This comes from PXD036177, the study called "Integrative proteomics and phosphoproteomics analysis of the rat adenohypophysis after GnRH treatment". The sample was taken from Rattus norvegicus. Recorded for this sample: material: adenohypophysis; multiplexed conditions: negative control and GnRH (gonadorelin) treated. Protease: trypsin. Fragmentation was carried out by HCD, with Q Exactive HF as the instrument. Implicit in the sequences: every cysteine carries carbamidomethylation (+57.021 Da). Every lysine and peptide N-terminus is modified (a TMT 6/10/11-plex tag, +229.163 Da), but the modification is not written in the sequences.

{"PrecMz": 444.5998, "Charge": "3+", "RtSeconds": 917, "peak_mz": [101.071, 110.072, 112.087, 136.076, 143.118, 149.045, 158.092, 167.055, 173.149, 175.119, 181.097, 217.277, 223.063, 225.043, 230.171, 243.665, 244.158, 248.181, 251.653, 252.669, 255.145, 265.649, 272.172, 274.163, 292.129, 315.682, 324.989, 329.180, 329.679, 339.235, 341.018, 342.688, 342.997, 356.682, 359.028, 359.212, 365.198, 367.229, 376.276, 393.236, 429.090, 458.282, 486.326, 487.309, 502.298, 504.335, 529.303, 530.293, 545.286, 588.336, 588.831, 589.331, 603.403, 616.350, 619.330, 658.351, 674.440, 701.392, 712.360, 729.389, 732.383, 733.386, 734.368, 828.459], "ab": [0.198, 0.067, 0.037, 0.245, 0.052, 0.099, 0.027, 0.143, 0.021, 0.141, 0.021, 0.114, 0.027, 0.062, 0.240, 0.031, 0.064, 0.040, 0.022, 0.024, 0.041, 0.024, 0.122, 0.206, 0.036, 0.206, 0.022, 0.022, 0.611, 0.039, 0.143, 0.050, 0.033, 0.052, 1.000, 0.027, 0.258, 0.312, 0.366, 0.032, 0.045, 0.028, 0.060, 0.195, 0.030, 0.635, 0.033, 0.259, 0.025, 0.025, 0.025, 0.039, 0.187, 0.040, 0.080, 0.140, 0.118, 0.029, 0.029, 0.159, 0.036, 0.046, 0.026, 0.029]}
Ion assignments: 376.28 [y1 +K]; 504.34 [y2 +Q]; 252.67 [y2^2+]; 603.40 [y3 +V]; 674.44 [y4 +A]; 367.23 [b1 +H]; 530.29 [b2 +Y]; 265.65 [b2^2+]; 658.35 [b3 +Q]; 329.68 [b3^2+]; 729.39 [b4 +A]; 365.20 [b4^2+]; 828.46 [b5 +V]; 486.33 [y2-H2O]; 487.31 [y2-NH3]; 244.16 [y2-NH3^2+]; 393.24 [y5-NH3^2+]; 712.36 [b4-NH3]; 356.68 [b4-NH3^2+]; 339.24 [a1]; 502.30 [a2]; 701.39 [a4]; 292.13 [int YQ]; 101.07 [imm Q]; 110.07 [imm H]; 136.08 [imm Y]; 230.17 [intact tag]
Call: HYQAVQK
Reliability: secure
Mass error: +0.9 ppm
Source protein: Utrophin (Utrn, G3V7L1)
Neutral mass: 1330.778 Da
Order taken from the database: none